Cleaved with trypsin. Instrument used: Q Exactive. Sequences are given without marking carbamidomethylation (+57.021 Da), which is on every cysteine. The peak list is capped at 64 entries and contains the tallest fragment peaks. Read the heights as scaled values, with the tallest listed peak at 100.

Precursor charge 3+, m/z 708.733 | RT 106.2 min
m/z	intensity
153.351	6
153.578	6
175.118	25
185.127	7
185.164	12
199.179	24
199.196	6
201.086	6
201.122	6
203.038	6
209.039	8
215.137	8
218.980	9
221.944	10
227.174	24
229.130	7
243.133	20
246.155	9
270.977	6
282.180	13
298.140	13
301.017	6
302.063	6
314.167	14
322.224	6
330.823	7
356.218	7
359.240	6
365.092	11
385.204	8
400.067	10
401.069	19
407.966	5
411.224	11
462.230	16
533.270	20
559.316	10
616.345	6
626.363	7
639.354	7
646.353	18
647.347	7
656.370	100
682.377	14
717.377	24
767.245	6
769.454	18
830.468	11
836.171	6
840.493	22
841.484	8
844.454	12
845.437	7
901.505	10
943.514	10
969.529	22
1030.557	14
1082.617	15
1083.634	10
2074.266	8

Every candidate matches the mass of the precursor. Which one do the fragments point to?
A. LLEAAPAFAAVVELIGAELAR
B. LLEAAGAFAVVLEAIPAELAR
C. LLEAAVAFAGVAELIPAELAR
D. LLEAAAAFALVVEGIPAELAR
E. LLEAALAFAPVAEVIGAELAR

The peptide is LLEAAGAFAVVLEAIPAELAR (B). Matched b and y ions per candidate: 7 for A, 13 for B, 10 for C, 8 for D and 7 for E.

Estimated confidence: strong
Peak assignments: {"y1+": 175.118, "internal AI": 185.127, "a2+": 199.179, "internal EA": 201.086, "internal LE-CO": 215.137, "b2+": 227.174, "y2-NH3+": 229.130, "internal LE": 243.133, "y2+": 246.155, "internal AIP": 282.180, "internal PAE": 298.140, "internal LEA": 314.167, "b3+": 356.218, "y3+": 359.240, "internal LEAA": 385.204, "internal EAIP": 411.224, "y5+": 559.316, "y6-NH3+": 639.354, "y6+": 656.370, "y7+": 769.454, "y8+": 840.493, "b9+": 844.454, "b10+": 943.514, "y9+": 969.529, "y10+": 1082.617}